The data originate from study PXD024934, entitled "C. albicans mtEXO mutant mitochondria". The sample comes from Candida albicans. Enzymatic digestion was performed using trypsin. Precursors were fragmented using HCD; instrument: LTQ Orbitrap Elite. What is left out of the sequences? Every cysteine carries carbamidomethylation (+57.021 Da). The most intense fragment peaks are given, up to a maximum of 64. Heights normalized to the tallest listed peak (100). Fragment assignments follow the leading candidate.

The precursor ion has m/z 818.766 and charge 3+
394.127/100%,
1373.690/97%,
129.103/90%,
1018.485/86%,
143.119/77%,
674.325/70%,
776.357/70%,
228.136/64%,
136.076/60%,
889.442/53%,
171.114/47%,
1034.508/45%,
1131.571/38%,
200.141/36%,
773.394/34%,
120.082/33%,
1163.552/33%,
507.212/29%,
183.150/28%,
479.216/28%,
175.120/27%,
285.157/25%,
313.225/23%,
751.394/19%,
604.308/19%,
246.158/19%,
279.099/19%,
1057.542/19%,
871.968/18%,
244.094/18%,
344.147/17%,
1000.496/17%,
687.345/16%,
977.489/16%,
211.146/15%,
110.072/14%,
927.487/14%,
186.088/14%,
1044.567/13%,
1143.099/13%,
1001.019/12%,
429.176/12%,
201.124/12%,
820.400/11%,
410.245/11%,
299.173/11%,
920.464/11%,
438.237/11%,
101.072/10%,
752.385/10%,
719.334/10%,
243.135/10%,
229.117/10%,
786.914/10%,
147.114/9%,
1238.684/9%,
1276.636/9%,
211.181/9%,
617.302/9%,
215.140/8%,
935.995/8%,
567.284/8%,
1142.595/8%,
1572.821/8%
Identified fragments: {"y1 +R": 175.120, "y2 +A": 246.158, "y5 +QNE": 617.302, "y6 +G": 674.325, "y7 +V": 773.394, "y8 +F": 920.464, "y9 +G": 977.489, "y10 +G": 1034.508, "y11 +E": 1163.552, "y12 +I": 1276.636, "y13 +P": 1373.690, "y13++": 687.345, "y14++ +K": 751.394, "y15 +A": 1572.821, "y15++": 786.914, "y17++ +GI": 871.968, "y18++ +Q": 935.995, "y20++ +NE": 1057.542, "y22++ +GL": 1142.595, "b2 +GL": 171.114, "b3 +G": 228.136, "y18-NH3++": 927.487, "b5-NH3": 438.237, "b6-NH3": 567.284, "a2": 143.119, "a3": 200.141, "internal-PI-CO": 183.150, "internal-QG": 186.088, "internal-PI": 211.146, "internal-IE-CO": 215.140, "internal-IE": 243.135, "internal-NE": 244.094, "internal-GLN": 285.157, "internal-QGI": 299.173, "internal-IAK": 313.225, "internal-NEQG": 429.176, "Q immonium": 101.072, "F immonium": 120.082, "y22++ isotope": 1143.099}
Top hit: GLGLNEQGIAKPIEGGFVGQNEAR
Reliability: 99%
Mods: none
Formula: C106H172N32O35
Monoisotopic mass: 2453.2663 Da
Backbone bonds with an ion: 18 of 23
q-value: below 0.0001
Protein: RuvB-like helicase 1 (RVB1, Q5A0W7)
Neutral mass: 2453.276 Da